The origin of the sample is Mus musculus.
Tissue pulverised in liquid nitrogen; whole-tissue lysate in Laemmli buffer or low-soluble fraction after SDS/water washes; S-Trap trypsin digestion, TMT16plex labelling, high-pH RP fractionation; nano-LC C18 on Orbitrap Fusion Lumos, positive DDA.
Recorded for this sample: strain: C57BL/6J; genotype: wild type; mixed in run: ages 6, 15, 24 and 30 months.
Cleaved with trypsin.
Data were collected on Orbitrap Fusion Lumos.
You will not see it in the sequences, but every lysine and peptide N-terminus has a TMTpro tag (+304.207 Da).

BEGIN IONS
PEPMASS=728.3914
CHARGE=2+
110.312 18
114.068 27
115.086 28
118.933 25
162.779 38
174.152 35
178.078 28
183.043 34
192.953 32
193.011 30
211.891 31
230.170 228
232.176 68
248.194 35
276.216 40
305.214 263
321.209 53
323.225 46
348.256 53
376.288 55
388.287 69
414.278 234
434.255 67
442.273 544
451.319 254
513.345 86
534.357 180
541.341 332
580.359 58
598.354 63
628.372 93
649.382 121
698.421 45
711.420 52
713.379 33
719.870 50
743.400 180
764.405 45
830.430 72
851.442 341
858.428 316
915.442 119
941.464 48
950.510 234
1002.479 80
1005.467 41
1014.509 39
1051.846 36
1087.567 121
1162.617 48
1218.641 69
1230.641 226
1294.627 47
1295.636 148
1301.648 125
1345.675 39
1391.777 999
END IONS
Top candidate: HVSDDM[+15.9949]K
Confidence: 0.99
Chemical formula: C49[13C]14H104N12[15N]4O20S
Monoisotopic mass: 1454.7685 Da
Precursor error: -0.1 ppm
Cleavages seen: 6 of 6
Species: Mus musculus
Precursor neutral mass: 1454.768 Da
Assigned peaks: intact tag at 305.214; a1 at 414.278; b1 at 442.273; y1 at 451.319; a2 at 513.345; y2-CH4SO at 534.357; b2 at 541.341; y2 at 598.354; b3 at 628.372; y3-CH4SO at 649.382; y3 at 713.379; p-NH3²⁺ at 719.870; b4 at 743.400; y4-CH4SO at 764.405; a5 at 830.430; y5-CH4SO at 851.442; b5 at 858.428; y5 at 915.442; b6-CH4SO at 941.464; y6-CH4SO at 950.510; b6 at 1005.467; y6 at 1014.509